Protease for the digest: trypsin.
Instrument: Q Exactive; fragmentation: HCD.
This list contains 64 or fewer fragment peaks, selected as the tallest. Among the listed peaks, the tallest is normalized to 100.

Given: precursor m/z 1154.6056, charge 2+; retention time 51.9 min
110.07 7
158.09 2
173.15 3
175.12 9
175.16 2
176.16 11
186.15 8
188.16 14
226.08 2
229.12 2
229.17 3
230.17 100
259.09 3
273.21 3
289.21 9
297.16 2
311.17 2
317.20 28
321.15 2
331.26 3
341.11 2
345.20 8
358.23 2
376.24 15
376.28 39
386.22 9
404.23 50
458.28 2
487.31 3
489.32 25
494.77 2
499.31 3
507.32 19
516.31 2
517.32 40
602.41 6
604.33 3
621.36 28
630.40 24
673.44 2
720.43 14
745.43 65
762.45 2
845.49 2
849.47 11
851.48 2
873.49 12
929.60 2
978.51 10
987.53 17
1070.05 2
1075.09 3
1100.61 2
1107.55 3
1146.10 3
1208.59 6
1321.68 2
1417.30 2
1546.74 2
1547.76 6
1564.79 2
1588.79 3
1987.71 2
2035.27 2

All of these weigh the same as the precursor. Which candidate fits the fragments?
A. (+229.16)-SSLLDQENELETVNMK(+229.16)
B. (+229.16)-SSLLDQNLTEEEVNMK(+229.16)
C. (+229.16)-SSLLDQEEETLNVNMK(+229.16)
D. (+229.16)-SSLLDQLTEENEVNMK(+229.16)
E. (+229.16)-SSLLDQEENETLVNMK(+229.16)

(+229.16)-SSLLDQNLTEEEVNMK(+229.16), candidate B. The b and y ion matches total 11 for A, 17 for B, 11 for C, 12 for D and 11 for E.

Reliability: almost certain, 99%
Matched peaks:
- 229.12: internal LD
- 230.17: tag ion
- 259.09: internal EE
- 289.21: a1
- 317.20: b1
- 376.24: a2
- 376.28: y1
- 386.22: b2-H2O
- 404.23: b2
- 489.32: a3
- 499.31: b3-H2O
- 507.32: y2
- 517.32: b3
- 602.41: a4
- 604.33: y3-NH3
- 621.36: y3
- 630.40: b4
- 720.43: y4
- 745.43: b5
- 845.49: a6
- 849.47: y5
- 873.49: b6
- 978.51: y6
- 987.53: b7
- 1100.61: b8
- 1107.55: y7
- 1146.10: parent-NH3(2+)
- 1321.68: y9
- 1588.79: b12